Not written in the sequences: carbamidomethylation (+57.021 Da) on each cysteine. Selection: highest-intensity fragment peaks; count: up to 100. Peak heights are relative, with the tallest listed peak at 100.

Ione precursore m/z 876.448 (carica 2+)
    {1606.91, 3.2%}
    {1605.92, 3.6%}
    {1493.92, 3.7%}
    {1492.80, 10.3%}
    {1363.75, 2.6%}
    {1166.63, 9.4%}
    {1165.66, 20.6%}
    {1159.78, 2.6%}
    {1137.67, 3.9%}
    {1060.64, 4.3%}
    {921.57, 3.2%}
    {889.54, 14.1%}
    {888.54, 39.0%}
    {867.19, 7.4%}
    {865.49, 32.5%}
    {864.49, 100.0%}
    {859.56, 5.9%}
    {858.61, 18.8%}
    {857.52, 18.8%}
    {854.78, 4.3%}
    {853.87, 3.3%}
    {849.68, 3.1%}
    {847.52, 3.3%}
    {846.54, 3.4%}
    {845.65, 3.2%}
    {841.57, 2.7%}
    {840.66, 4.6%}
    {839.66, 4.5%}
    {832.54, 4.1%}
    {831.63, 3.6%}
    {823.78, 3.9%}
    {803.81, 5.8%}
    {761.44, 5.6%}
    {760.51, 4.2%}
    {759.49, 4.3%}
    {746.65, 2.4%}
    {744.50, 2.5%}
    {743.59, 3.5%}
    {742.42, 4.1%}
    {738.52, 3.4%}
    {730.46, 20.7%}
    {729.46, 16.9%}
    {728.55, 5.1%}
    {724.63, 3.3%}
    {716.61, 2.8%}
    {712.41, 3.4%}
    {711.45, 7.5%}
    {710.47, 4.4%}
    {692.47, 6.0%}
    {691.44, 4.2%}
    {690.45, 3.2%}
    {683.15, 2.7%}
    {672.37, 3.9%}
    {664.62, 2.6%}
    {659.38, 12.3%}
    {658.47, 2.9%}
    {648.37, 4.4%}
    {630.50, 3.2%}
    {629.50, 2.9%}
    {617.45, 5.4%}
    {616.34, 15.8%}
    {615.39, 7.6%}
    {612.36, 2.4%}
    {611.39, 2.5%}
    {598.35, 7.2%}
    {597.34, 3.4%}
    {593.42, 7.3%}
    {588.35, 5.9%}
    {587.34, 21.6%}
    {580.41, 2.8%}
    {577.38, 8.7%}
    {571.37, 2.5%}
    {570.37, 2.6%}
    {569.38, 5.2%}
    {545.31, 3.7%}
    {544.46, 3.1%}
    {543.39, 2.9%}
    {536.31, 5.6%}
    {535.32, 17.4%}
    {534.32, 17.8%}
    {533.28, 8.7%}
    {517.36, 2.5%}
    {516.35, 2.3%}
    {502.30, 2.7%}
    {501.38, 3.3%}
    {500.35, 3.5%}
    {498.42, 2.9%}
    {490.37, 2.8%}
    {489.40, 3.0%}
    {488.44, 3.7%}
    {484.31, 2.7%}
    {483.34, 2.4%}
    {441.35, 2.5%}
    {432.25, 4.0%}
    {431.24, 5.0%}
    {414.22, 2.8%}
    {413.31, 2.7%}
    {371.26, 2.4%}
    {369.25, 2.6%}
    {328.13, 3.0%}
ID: AYTTRVGDGPFPTELK [99%]
Modifications: none
Monoisotopic mass: 1750.8890 Da
Intensity explained: 45%
Bond coverage: 11 of 15
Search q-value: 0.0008
Organism: Bacillus subtilis
Measured neutral mass: 1750.881 Da
Annotated peaks: 490.37: y4; 569.38: y5-H2O; 580.41: y11^2; 587.34: y5; 588.35: y5 13C; 593.42: b5; 658.47: y12^2; 692.47: b6; 759.49: y14^2; 831.63: y7; 846.54: b8-H2O; 864.49: b8; 865.49: b8 13C; 888.54: y8; 889.54: y8 13C; 921.57: b9; 1060.64: y10; 1137.67: a11; 1159.78: y11; 1165.66: b11; 1166.63: b11 13C; 1363.75: b13; 1492.80: b14; 1493.92: b14 13C; 1605.92: b15; 1606.91: b15 13C

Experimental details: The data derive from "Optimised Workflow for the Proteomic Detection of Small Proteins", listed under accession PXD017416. The origin of the sample is Bacillus subtilis subsp. subtilis str. 168. Recorded for this sample: strain: 168 trp+; material: cells (intracellular proteins); extract: Lys-C digest; method: LTQ Orbitrap Elite, CID. The fragments were produced by CID. Fragments were measured at unit resolution, so match them within 0.5 m/z.